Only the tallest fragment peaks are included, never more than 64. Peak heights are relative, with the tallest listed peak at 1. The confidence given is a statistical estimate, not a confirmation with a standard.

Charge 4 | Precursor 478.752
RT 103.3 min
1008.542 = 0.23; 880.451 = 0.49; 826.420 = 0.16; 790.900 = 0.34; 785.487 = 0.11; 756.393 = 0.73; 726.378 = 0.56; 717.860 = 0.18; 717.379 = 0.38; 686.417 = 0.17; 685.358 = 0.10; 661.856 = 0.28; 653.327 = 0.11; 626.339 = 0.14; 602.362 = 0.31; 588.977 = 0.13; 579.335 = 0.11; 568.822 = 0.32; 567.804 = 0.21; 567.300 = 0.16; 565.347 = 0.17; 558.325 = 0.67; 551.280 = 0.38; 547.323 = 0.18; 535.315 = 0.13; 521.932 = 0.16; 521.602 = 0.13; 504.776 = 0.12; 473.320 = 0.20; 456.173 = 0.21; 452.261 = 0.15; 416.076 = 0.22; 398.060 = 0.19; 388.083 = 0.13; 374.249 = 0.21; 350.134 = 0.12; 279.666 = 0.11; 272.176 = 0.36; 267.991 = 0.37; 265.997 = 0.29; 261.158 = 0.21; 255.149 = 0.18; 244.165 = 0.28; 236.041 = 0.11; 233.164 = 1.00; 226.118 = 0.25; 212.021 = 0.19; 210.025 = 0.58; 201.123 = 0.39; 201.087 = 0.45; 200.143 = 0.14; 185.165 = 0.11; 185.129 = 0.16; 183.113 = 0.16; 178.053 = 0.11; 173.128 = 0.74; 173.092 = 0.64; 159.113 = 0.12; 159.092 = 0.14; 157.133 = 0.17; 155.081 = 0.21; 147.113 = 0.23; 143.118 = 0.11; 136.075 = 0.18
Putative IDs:
* FLAEEADKKYDEVARK | 0.99
Modified residues: none
Theoretical neutral mass: 1910.9738 Da
Intensity explained: 37%
Bonds covered: 14 of 15
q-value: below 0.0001
Residues whose order the peaks leave open: A14-R15
Peak annotations: [(136.075, "imm(Y)"), (147.113, "y1+"), (233.164, "a2+"), (261.158, "b2+"), (374.249, "y3+"), (473.320, "y4+"), (504.776, "y8++"), (551.280, "y14+++"), (568.822, "y9++"), (588.977, "y15+++"), (602.362, "y5+"), (626.339, "y10++"), (661.856, "y11++"), (717.379, "y6+"), (717.860, "y12-NH3++"), (726.378, "y12++"), (790.900, "y13++"), (826.420, "y14++"), (880.451, "y7+"), (1008.542, "y8+")]

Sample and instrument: Species of origin: Drosophila melanogaster. Sample conditions: material: whole larvae lysate; extract: anti-Myc immunoprecipitation. The digest was prepared with trypsin. Spectrometer: Q Exactive.